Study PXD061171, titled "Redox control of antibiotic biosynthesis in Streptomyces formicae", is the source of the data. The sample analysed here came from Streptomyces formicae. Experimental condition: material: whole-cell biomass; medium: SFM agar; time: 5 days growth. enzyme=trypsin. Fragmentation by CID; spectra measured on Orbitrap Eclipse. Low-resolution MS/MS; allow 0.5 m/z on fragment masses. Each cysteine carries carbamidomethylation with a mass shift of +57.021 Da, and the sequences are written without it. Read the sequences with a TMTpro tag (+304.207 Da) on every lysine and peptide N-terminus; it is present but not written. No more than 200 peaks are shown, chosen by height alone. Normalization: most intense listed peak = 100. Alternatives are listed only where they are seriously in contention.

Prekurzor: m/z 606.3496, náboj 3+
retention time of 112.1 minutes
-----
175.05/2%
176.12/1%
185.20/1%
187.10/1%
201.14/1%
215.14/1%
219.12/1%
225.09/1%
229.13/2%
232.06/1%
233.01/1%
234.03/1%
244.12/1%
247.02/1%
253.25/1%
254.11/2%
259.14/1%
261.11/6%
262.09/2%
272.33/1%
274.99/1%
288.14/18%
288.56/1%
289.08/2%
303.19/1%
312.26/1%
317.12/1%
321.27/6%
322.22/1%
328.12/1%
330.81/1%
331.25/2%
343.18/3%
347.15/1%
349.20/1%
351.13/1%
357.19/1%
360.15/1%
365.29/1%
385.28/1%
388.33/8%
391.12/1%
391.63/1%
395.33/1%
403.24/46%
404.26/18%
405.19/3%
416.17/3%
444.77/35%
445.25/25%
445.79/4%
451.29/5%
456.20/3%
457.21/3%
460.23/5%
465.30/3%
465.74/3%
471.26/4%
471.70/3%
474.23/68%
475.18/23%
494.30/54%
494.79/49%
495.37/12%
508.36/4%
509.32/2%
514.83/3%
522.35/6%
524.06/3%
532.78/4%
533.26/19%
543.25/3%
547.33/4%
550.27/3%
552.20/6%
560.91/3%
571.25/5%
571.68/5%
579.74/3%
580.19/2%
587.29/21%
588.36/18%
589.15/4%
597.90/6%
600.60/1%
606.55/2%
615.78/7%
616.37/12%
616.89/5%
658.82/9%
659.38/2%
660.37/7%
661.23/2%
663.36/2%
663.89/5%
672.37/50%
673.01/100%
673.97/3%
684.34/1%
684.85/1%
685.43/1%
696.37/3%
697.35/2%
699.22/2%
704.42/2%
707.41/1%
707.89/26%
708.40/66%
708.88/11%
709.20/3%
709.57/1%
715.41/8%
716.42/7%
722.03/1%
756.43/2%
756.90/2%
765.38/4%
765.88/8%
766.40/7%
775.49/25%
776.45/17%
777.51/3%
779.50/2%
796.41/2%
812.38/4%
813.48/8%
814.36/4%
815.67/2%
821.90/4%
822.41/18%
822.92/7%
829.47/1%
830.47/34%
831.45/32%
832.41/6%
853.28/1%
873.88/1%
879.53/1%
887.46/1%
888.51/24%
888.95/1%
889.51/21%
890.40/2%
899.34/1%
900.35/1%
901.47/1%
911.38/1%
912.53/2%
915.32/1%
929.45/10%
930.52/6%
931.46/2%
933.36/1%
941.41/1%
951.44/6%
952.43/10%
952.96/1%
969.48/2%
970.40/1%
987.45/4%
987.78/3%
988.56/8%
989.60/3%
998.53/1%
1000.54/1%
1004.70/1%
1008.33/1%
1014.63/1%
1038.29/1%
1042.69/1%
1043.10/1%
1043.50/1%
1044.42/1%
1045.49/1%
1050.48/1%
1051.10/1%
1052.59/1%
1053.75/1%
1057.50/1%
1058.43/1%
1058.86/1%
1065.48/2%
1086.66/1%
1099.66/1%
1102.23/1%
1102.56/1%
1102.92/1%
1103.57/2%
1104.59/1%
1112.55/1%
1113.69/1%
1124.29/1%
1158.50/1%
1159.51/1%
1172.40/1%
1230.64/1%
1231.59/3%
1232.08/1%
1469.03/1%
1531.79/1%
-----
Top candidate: ELLDLVDQIADLR
Confidence: 0.99
Modifications: only the fixed ones
Chemical formula: C74[13C]7H138N18[15N]2O26
Theoretical neutral mass: 1816.0267 Da
Share of listed intensity explained: 44%
Bond coverage: 11 of 12
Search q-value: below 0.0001
Protein: Methionine ABC transporter ATP-binding protein (KY5_7079c, A0A291QKP4)
Location: 202-214
Protein's organism: Streptomyces formicae
Measured neutral mass: 1816.027 Da
Assigned peaks:
| m/z | ion |
|---|---|
| 175.05 | y1 +R |
| 288.14 | y2 +L |
| 403.24 | y3 +D |
| 474.23 | y4 +A |
| 587.29 | y5 +I |
| 715.41 | y6 +Q |
| 830.47 | y7 +D |
| 929.45 | y8 +V |
| 465.30 | y8 2+ |
| 547.33 | b2 +EL |
| 660.37 | b3 +L |
| 775.49 | b4 +D |
| 888.51 | b5 +L |
| 444.77 | b5 2+ |
| 494.30 | b6 2+ +V |
| 615.78 | b8 2+ +DQ |
| 672.37 | b9 2+ +I |
| 708.40 | b10 2+ +A |
| 765.88 | b11 2+ +D |
| 822.41 | b12 2+ +L |
| 812.38 | y7-H2O |
| 475.18 | y4 M+1 |
| 661.23 | b3 M+1 |
| 930.52 | y8 M+1 |